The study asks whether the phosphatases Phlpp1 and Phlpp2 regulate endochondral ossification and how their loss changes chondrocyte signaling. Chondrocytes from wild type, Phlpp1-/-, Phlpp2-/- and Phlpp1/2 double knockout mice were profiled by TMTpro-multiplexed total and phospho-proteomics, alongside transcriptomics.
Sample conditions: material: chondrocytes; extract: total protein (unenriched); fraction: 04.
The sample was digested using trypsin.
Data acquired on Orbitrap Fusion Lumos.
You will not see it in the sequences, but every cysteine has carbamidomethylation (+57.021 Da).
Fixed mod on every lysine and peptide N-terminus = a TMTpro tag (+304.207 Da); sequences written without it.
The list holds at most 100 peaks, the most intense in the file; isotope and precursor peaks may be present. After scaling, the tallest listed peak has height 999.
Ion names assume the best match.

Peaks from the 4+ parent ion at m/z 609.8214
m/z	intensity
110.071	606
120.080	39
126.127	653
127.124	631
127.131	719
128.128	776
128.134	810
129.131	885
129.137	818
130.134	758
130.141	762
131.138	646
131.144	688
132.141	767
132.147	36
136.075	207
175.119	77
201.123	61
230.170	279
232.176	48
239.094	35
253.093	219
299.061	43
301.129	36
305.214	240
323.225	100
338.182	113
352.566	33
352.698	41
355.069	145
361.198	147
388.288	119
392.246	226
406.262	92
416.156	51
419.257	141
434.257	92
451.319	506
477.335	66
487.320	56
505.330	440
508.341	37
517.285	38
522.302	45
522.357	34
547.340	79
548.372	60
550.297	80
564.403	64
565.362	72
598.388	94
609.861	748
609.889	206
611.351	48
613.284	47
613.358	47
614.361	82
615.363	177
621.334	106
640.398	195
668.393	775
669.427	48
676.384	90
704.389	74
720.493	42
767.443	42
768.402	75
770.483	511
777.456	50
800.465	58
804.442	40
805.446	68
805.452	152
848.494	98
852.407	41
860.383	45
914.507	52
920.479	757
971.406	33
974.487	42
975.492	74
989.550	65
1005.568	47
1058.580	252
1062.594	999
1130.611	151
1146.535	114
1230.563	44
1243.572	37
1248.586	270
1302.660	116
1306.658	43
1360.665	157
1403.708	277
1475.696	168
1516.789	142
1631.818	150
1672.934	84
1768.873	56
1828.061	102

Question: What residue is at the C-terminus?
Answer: Lysine (K).

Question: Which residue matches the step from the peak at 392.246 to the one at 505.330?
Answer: They sit 113.084 apart, and that matches leucine or isoleucine (L/I) (residue mass 113.084).

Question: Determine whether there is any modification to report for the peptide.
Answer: No modifications to list.

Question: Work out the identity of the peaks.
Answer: 451.319 y1, 770.483 y3, 1130.611 y7, 1302.660 y9, 1403.708 y10, 1516.789 y11, 1631.818 y12, 1768.873 y13, 392.246 b1, 505.330 b2, 668.393 b3, 805.452 b4, 920.479 b5, 517.285 b6^2+, 1306.658 b9, 434.257 y4-H2O^2+, 487.320 b2-H2O, 477.335 a2, 640.398 a3, 777.456 a4, 253.093 int HD, 301.129 int YH, 416.156 int YHD, 110.071 H immonium, 136.075 Y immonium, 305.214 tag ion, 126.127 reporter ion, 127.124 reporter ion, 127.131 reporter ion, 128.128 reporter ion, 128.134 reporter ion, 129.131 reporter ion, 129.137 reporter ion, 130.134 reporter ion, 130.141 reporter ion, 131.138 reporter ion, 131.144 reporter ion, 132.141 reporter ion, 132.147 reporter ion

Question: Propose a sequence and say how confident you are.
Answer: SLYHDITGDTSGDYRK (99%)

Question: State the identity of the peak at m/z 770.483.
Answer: m/z 770.483: y3, the last 3 residues (YRK), charge 1+.